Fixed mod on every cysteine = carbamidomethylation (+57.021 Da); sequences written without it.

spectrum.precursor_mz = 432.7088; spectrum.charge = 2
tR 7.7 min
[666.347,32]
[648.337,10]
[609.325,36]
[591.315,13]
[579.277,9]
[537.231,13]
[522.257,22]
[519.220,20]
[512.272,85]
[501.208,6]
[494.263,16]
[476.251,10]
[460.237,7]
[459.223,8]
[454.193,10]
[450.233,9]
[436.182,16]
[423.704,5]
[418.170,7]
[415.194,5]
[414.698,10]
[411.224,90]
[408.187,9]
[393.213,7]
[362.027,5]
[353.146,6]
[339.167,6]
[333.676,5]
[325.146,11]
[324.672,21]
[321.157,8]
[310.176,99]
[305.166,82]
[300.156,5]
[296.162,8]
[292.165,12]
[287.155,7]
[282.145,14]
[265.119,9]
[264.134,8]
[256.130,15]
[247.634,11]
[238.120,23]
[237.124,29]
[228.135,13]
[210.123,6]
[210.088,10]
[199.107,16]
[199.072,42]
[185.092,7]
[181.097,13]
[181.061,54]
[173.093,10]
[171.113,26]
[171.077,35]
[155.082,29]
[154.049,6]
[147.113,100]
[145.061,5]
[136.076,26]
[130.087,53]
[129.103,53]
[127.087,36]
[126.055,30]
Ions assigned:
147.113 → y1
310.176 → y2
411.224 → y3
512.272 → y4
305.166 → y5^2
181.061 → b2-H2O
129.103 → y1-H2O
130.087 → y1-NH3
199.072 → b2
609.325 → y5
127.087 → int. GP-CO
171.077 → a2
666.347 → y6
155.082 → int. GP
237.124 → int. TY-CO
171.113 → int. PT-CO
136.076 → imm Y
238.120 → int. GPT-H2O
324.672 → y6-H2O^2
199.107 → int. PT
436.182 → b5-H2O
494.263 → y4-H2O
256.130 → int. GPT
282.145 → int. PTT-H2O
537.231 → b6-H2O
181.097 → int. PT-H2O
591.315 → y5-H2O
292.165 → y2-H2O
247.634 → y4-H2O^2
648.337 → y6-H2O
454.193 → b5
265.119 → int. TY
296.162 → y5-H2O^2
393.213 → y3-H2O
353.146 → b4
333.676 → y6^2
300.156 → int. PTT
423.704 → precursor-H2O^2
Matches:
1. ES[-18.0106]GPTTYK [0.45]
2. E[-18.0106]SGPTTYK [0.40]
Localization is not certain.
Precursor neutral mass: 863.403 Da

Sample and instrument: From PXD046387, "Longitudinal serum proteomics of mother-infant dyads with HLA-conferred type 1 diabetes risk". The sample was sourced from Homo sapiens. The sample: material: serum; clinical group: HLA-conferred type 1 diabetes risk; time: time of delivery. Peptides were produced with trypsin as the protease. Mass spectrometer: Q Exactive HF. Fragmentation method: HCD.